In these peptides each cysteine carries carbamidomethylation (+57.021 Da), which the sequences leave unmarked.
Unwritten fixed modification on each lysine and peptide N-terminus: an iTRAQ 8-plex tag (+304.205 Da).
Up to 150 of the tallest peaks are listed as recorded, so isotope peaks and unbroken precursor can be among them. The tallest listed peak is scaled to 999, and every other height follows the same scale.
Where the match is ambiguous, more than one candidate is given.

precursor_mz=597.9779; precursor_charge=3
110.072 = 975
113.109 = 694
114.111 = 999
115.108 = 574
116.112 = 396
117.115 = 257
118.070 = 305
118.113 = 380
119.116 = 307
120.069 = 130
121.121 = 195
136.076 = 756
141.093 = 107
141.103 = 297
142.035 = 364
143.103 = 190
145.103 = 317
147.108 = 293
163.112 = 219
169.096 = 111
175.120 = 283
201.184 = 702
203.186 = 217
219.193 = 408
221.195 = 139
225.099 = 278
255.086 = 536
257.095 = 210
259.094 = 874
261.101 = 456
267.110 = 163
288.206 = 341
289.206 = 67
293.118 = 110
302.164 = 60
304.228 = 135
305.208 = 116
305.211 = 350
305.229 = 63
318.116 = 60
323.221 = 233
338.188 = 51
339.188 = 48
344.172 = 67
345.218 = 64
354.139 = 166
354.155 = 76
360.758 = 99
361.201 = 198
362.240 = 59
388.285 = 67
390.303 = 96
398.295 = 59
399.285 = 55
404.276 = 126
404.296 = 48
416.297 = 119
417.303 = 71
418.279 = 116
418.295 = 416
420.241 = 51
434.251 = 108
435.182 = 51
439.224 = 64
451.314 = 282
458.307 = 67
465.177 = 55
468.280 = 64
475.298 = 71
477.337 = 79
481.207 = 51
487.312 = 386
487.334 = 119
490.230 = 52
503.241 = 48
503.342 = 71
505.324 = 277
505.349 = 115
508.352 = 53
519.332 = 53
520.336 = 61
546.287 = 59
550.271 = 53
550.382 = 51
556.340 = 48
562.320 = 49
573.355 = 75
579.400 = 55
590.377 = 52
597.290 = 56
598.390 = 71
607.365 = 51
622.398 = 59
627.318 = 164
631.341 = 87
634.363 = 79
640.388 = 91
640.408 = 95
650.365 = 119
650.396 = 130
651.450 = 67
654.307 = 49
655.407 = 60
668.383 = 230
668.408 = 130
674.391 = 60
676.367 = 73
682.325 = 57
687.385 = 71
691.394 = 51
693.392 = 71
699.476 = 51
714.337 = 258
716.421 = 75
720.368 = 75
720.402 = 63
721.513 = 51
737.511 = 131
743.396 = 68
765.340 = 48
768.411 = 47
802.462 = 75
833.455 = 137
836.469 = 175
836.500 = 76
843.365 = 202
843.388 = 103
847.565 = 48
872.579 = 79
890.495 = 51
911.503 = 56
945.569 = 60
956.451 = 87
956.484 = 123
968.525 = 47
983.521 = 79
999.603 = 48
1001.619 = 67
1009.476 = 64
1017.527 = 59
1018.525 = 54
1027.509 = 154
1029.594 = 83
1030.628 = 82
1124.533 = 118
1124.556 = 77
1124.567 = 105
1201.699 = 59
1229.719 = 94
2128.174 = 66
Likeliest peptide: ISYPAIESHEWR, probability 99%
Molecular formula: C75[13C]7H122N21[15N]O23; Precursor mass error: -7.8 ppm; Bonds covered: 10 of 11; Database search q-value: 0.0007; Neutral mass: 1790.912 Da
Ion assignments: 175.120 y1 | 361.201 y2 | 490.230 y3 | 714.337 y5 | 843.365 y6 | 956.451 y7 | 1027.509 y8 | 1124.556 y9 | 418.295 b1 | 505.324 b2 | 668.383 b3 | 836.469 b5 | 344.172 y2-NH3 | 1009.476 y8-H2O | 487.312 b2-H2O | 390.303 a1 | 477.337 a2 | 640.388 a3 | 354.139 ESH internal | 110.072 immonium H | 136.076 immonium Y | 305.211 whole tag | 113.109 tag reporter | 114.111 tag reporter | 115.108 tag reporter | 116.112 tag reporter | 117.115 tag reporter | 118.113 tag reporter | 119.116 tag reporter | 121.121 tag reporter

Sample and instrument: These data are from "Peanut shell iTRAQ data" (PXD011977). Species: Arachis hypogaea. Sample details: run type: fraction series; material: shell; extract: high-pH reversed-phase peptide fraction; itraq channels: mixed treatment conditions. Digestion: trypsin. MS instrument: TripleTOF 5600.